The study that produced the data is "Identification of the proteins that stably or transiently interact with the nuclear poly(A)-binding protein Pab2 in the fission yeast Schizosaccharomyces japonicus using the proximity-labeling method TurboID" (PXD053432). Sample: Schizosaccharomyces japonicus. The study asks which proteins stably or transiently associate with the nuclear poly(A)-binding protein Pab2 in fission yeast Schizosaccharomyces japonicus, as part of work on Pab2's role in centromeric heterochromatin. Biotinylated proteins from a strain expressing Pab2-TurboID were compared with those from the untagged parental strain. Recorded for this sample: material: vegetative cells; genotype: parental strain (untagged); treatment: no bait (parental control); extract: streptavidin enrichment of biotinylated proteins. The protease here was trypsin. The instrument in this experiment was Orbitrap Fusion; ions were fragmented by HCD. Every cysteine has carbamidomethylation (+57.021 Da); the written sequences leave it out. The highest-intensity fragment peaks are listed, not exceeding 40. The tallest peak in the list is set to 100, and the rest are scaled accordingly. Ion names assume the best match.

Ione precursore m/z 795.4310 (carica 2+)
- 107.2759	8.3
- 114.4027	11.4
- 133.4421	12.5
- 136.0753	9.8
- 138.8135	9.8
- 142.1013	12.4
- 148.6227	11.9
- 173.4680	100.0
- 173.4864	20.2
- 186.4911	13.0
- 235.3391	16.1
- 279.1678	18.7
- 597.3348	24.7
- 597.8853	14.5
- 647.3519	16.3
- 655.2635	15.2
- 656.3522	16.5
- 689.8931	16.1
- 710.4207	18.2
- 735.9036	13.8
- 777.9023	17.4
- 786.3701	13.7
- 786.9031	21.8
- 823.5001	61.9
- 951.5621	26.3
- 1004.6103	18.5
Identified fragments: y2 at 279.1678, b7 at 597.3348, b8 at 710.4207, b9 at 823.5001, b10 at 951.5621, b14^2+ at 656.3522, b14-H2O^2+ at 647.3519, precursor-NH3^2+ at 786.9031
Top hit: KGGGSPILIQSDGTLF
Match confidence: 90%
Molecular formula: C71H116N18O23
Calculated monoisotopic mass: 1588.8461 Da
Mass error: +0.9 ppm
Intensity explained: 38%
Cleavages seen: 5 of 15
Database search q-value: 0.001
Protein: DUF1688 family protein (urg3, B6K7J6)
Protein's organism: Schizosaccharomyces japonicus
Neutral mass: 1588.847 Da